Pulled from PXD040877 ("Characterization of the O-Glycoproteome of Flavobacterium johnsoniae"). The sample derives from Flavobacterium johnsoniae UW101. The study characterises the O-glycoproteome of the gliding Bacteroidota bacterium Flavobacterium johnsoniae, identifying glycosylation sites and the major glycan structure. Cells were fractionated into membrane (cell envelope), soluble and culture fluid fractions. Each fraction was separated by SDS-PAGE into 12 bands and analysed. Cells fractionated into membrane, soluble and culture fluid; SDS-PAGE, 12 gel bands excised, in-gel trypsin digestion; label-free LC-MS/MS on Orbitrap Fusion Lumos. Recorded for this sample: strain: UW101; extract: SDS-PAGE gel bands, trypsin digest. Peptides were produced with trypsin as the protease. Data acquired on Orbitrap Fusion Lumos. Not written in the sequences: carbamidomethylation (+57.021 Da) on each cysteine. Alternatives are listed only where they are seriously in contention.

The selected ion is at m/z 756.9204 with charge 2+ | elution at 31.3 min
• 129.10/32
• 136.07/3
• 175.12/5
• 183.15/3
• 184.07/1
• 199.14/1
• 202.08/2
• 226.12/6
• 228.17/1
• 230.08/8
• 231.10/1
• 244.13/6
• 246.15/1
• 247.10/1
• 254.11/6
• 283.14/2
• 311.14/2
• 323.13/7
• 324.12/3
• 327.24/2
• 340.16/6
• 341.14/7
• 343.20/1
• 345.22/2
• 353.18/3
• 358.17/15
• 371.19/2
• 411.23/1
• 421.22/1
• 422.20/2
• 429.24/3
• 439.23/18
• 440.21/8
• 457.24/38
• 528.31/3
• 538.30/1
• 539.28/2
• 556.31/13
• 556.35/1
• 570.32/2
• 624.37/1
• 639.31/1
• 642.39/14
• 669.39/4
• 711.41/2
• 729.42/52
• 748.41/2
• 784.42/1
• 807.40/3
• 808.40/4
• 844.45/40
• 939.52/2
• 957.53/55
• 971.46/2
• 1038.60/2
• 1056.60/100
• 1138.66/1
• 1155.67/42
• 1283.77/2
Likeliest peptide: NDKVVIDSPSIVAR (confidence 0.99)
Calculated monoisotopic mass: 1511.8308 Da
Precursor error: -3.0 ppm
Intensity explained: 84%
Backbone bonds with an ion: 10 of 13
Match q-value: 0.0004
Fragment matches: 175.12: y1, 199.14: int. VV, 202.08: a2, 228.17: int. KV, 230.08: b2, 244.13: int. DK, 246.15: y2, 327.24: int. KVV, 340.16: b3-H2O, 341.14: b3-NH3, 343.20: int. DKV, 345.22: y3, 358.17: b3, 429.24: a4, 439.23: b4-H2O, 440.21: b4-NH3, 457.24: b4, 528.31: y5-NH3, 538.30: b5-H2O, 539.28: b5-NH3, 556.31: b5, 642.39: y6, 669.39: b6, 711.41: y7-H2O, 729.42: y7, 748.41: p-NH3²⁺, 784.42: b7, 844.45: y8, 939.52: y9-H2O, 957.53: y9, 1038.60: y10-H2O, 1056.60: y10, 1155.67: y11, 1283.77: y12